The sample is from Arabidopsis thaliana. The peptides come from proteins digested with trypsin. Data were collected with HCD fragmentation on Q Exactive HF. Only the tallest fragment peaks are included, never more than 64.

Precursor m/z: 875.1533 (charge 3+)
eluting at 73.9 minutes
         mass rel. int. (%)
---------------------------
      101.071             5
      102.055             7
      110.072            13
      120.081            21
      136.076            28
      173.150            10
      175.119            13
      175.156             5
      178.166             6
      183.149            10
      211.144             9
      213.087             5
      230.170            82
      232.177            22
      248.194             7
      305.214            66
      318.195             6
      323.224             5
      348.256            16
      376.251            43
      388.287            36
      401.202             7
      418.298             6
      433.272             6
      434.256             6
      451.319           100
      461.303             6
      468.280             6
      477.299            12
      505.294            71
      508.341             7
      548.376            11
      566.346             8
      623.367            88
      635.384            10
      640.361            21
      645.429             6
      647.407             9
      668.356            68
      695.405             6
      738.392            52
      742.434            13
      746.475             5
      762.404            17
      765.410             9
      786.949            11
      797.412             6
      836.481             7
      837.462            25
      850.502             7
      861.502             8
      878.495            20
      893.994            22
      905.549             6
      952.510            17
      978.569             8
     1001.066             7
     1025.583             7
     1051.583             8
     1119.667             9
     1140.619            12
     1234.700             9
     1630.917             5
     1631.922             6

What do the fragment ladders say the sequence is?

A precursor at m/z 875.1533 with charge 3+ means a neutral mass of 2622.438 Da.

In the y series, reading runs from the C-terminus and begins at water plus a proton (19.018):
y1 451.319: +432.301 = K(+304.21)
y2 566.346: +115.027 = D
y3 623.367: +57.021 = G
y4 738.392: +115.025 = a mass that would fit D
y5 837.462: +99.070 = V
From the last y ion to the whole peptide (MH+): 1785.98 = unidentified residues

b ladder, read from the N-terminal end, beginning with a proton (1.007):
b1 376.251: +375.244 = A with the terminal +304.21
b2 505.294: +129.043 = E
b3 668.356: +163.062 = Y
b4 765.410: +97.054 = P
b5 878.495: +113.085 = L/I

b 878.495 plus y 837.462 differs from the neutral mass plus two protons by 908.50 = unidentified residues

What the steps support is [TMTpro]-AEYPL<908.50>V<115.025>GDK[TMTpro]; they leave the rest open. L stands for leucine or isoleucine, which have the same mass.

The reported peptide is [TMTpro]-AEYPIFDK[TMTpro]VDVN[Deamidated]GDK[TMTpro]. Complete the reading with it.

908.50 = FDK[TMTpro]VD (calculated 908.493)
115.025 = N[Deamidated] (calculated 115.027)
Its calculated mass is 2622.436 Da, and the precursor gives 2622.438.

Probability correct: 99%
Annotation:
102.055 → E immonium
120.081 → F immonium
136.076 → Y immonium
183.149 → int(PI-CO)
211.144 → int(PI)
305.214 → intact tag
348.256 → a1
376.251 → b1
451.319 → y1
477.299 → a2
505.294 → b2
566.346 → y2
623.367 → y3
640.361 → a3
647.407 → int(DK[TMTpro]V)
668.356 → b3
695.405 → int(FDK[TMTpro])
738.392 → y4
742.434 → y8^2+
746.475 → int(K[TMTpro]VDV)
765.410 → b4
786.949 → b8^2+
836.481 → b9^2+
837.462 → y5
850.502 → a5
878.495 → b5
893.994 → b10^2+